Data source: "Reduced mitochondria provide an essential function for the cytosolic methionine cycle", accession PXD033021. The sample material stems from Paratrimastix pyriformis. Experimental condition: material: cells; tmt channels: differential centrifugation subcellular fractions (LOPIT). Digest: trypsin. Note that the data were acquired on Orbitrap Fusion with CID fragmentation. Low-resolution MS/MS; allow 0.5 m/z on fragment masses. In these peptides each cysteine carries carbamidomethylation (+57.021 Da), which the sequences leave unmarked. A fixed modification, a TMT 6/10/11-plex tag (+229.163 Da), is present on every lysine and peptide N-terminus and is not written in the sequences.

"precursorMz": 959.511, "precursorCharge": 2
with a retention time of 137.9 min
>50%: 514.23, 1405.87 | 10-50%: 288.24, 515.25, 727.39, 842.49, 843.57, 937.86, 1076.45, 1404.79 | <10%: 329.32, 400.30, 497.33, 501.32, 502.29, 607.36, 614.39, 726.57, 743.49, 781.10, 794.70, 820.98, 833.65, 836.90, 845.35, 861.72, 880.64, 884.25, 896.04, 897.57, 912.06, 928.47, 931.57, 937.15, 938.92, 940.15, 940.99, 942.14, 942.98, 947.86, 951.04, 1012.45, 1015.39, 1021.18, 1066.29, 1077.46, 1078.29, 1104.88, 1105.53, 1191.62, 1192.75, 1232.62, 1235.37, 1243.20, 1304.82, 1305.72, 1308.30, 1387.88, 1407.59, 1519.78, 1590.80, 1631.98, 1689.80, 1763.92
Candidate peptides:
- VATLLDDFQGDPELR, very strong, 99%
PTMs: only the fixed ones | Formula: C82[13C]4H137N20[15N]O28 | Monoisotopic mass: 1917.0046 Da | Bonds covered: 8 of 14 | Stretches of unproven order: A2-T3, D7-Q9, G10-D11, P12-E13, L14-R15
Assignments: y2 at 288.24 | b1 at 329.32 | y4-NH3 at 497.33 | b3 at 501.32 | y4 at 514.23 | y4 M+1 at 515.25 | b4 at 614.39 | b5 at 727.39 | b6 at 842.49 | y9 at 1076.45 | y9 M+1 at 1077.46 | y10 at 1191.62 | y10 M+1 at 1192.75 | b9 at 1232.62 | y11 at 1304.82 | y11 M+1 at 1305.72 | b11-NH3 at 1387.88 | b11 at 1404.79